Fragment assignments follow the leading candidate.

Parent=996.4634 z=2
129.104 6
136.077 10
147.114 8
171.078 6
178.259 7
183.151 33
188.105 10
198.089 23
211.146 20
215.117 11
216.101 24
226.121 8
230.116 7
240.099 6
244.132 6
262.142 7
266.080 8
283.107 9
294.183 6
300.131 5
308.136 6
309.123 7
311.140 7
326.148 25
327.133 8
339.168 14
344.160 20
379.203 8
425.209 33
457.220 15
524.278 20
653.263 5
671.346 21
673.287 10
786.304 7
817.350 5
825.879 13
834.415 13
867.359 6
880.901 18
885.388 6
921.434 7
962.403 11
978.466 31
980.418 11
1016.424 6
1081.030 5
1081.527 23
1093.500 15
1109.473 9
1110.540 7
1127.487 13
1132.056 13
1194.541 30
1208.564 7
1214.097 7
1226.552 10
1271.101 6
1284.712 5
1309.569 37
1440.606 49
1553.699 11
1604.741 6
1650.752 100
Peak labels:
m/z 147.114: y1
m/z 262.142: y2
m/z 425.209: y3
m/z 524.278: y4
m/z 671.346: y5
m/z 834.415: y6
m/z 921.434: y7
m/z 978.466: y8
m/z 216.101: b2
m/z 344.160: b3
m/z 129.104: y1-18
m/z 244.132: y2-18
m/z 198.089: b2-18
m/z 326.148: b3-18
m/z 327.133: b3-17
m/z 188.105: a2
m/z 136.077: imm(Y)
Top hit: NTQPIMNTNGSYFVYS(fo)K, good, 90%
Chemical formula: C88H130N22O29S | Calculated monoisotopic mass: 1990.9095 Da | Precursor error: +1.4 ppm | Share of listed intensity explained: 30% | Cleavages seen: 10 of 16 | Precursor neutral mass: 1990.912 Da | Order not shown by the fragments: N1-T2, P4-N9

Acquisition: Sampled organism(s): Homo sapiens. Conditions of this sample: strain: HEK293T; material: cells; extract: anti-Flag M2 immunoprecipitate, SDS-PAGE gel; method: LCQ Classic ion trap MS/MS. Proteolysis: trypsin. Spectra were acquired by HCD fragmentation.